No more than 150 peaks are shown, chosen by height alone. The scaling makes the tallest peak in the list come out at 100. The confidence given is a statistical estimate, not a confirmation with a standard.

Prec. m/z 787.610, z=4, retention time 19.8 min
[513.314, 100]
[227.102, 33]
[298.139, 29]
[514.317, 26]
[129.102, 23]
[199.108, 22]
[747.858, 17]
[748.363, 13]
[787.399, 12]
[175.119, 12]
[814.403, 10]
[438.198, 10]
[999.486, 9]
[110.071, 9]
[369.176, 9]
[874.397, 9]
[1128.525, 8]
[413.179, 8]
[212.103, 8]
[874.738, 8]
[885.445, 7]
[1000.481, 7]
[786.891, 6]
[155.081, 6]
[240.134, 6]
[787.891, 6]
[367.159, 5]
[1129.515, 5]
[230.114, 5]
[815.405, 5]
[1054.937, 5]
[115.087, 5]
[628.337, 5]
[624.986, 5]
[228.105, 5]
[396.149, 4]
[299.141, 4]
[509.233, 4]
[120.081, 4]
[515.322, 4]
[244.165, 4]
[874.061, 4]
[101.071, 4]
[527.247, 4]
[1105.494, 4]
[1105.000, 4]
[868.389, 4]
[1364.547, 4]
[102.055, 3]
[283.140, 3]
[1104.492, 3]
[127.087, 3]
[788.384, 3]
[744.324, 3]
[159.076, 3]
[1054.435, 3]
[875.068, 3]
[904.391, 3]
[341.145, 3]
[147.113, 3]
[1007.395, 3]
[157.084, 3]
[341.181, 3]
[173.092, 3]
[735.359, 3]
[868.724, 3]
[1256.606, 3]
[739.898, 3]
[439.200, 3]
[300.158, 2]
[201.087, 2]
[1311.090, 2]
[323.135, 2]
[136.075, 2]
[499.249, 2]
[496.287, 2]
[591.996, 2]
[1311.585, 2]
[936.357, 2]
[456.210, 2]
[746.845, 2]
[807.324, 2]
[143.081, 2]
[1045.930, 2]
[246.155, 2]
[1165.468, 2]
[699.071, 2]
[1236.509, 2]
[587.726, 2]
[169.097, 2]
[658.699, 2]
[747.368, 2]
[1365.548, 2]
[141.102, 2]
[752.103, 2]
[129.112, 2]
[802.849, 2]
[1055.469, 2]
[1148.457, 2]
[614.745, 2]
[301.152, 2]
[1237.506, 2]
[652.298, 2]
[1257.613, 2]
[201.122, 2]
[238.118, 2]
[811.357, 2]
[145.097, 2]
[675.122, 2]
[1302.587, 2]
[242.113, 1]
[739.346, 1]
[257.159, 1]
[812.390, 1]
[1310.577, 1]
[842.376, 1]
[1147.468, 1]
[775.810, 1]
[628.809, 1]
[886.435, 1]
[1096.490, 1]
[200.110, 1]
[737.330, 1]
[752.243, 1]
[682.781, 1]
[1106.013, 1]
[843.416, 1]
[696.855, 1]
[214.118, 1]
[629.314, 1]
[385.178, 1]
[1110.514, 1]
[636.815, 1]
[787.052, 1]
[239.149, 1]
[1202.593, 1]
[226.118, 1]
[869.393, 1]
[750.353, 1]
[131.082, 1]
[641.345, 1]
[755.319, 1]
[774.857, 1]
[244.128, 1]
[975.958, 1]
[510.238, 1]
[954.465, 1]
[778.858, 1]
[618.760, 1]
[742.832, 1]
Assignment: PEAASAPGSGNPC[Carbamidomethyl]HEASAAQKENAGEDPGLAR with an M+1 precursor
Reliability: probable
Elemental formula: C127H200N42O50S; Calculated monoisotopic mass: 3145.4119 Da; Share of listed intensity explained: 65%; Source protein: Dermcidin (DCD, P81605); Organism: Homo sapiens; Measured neutral mass: 3146.411 Da (M+1 peak)
Ions assigned: 101.071 imm(Q) | 102.055 imm(E) | 110.071 imm(H) | 115.087 internal AA-CO | 127.087 internal PG-CO | 129.112 imm(R) | 131.082 internal AS-CO | 141.102 internal AP-CO | 143.081 internal AA | 155.081 internal PG | 159.076 internal AS | 169.097 internal AP | 173.092 internal EA-CO | 175.119 y1 | 199.108 a2 | 200.110 a2 13C | 201.087 internal EA | 212.103 internal NP | 226.118 internal APG | 227.102 b2 | 228.105 b2 13C | 230.114 internal AAS | 242.113 internal PGS | 246.155 y2 | 257.159 y5^2 | 298.139 b3 | 299.141 b3 13C | 301.152 internal AASA | 341.181 a4 | 369.176 b4 | 413.179 internal PGSGN | 438.198 b5-H2O | 439.200 b5-H2O 13C | 456.210 b5 | 496.287 y5-NH3 | 499.249 a6 | 509.233 b6-H2O | 510.238 b6-H2O 13C | 513.314 y5 | 514.317 y5 13C | 515.322 y5 13C2 | 527.247 b6 | 628.337 y6 | 628.809 y12^2 | 629.314 y12^2 13C | 750.353 b9-H2O | 814.403 y8 | 815.405 y8 13C | 874.061 y26^3 | 874.397 y26^3 13C | 874.738 y26^3 13C2 | 875.068 y26^3 13C3 | 885.445 y9 | 975.958 y19^2 | 999.486 y10 | 1000.481 y10 13C | 1104.492 y21^2 | 1105.000 y21^2 13C | 1105.494 y21^2 13C2 | 1110.514 y11-H2O | 1128.525 y11 | 1256.606 y12 | 1257.613 y12 13C | 1310.577 y26^2 | 1311.090 y26^2 13C | 1311.585 y26^2 13C2

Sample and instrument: Organism(s): Homo sapiens. The sample: material: peripheral blood mononuclear cells; treatment: inflammatory stimulation; extract: cytoplasmic protein fraction; method: Q Exactive, shotgun LC-MS/MS. The fragmentation method was HCD.